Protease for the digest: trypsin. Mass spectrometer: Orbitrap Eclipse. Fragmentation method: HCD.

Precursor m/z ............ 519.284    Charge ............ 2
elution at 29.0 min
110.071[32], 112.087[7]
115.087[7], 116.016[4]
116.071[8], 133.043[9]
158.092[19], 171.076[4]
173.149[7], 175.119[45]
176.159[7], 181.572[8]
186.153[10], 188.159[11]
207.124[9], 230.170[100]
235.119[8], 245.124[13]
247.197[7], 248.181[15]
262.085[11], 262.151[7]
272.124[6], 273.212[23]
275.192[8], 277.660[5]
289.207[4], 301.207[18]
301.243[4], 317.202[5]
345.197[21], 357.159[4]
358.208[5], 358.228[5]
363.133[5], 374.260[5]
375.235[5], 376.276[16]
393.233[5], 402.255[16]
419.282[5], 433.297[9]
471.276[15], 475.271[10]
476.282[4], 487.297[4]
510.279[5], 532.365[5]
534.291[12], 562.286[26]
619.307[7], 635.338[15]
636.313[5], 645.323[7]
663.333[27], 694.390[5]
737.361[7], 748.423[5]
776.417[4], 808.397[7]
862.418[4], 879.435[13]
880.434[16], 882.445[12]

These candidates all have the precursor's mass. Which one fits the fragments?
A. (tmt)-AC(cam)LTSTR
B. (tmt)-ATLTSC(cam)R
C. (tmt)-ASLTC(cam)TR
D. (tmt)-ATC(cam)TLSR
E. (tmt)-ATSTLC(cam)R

Final answer: D, (tmt)-ATC(cam)TLSR. Matched fragment ions of the b and y series: 3 for A, 5 for B, 3 for C, 11 for D and 5 for E.

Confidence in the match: 99%
Interpreted peaks: imm(R-17) at 112.087; imm(C(cam)) at 133.043; y1-17 at 158.092; y1 at 175.119; cleaved tag at 230.170; y2-17 at 245.124; y2 at 262.151; a1 at 273.212; b1 at 301.207; y3-17 at 358.208; internal TC(cam)T at 363.133; a2 at 374.260; y3 at 375.235; b2 at 402.255; y4 at 476.282; precursor-18^2 at 510.279; a3 at 534.291; b3 at 562.286; a4 at 635.338; y5 at 636.313; b4-18 at 645.323; b4 at 663.333; y6 at 737.361; a5 at 748.423; b5 at 776.417